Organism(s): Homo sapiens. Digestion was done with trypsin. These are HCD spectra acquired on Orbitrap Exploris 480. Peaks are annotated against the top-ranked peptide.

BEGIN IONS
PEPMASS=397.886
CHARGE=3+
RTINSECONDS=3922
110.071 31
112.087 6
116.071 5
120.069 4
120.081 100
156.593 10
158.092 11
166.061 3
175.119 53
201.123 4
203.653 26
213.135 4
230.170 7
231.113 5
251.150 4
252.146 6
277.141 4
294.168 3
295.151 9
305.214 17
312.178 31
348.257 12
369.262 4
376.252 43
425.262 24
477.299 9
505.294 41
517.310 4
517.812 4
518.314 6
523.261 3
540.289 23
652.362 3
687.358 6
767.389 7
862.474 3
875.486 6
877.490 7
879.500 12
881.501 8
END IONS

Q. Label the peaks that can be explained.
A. 175.119 is y1 +R; 312.178 is y2 +H; 156.593 is y2 2+; 425.262 is y3 +I; 213.135 is y3 2+; 540.289 is y4 +D; 687.358 is y5 +F; 376.252 is b1 +(+304.21)-A; 505.294 is b2 +E; 652.362 is b3 +F; 767.389 is b4 +D; 158.092 is y1-NH3; 294.168 is y2-H2O; 295.151 is y2-NH3; 523.261 is y4-NH3; 348.257 is a1; 477.299 is a2; 251.150 is int. IH; 110.071 is imm(H); 112.087 is imm(R-NH3); 120.081 is imm(F); 305.214 is cleaved tag

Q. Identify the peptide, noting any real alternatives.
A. (+304.21)-AEFDIHR (confidence 0.99)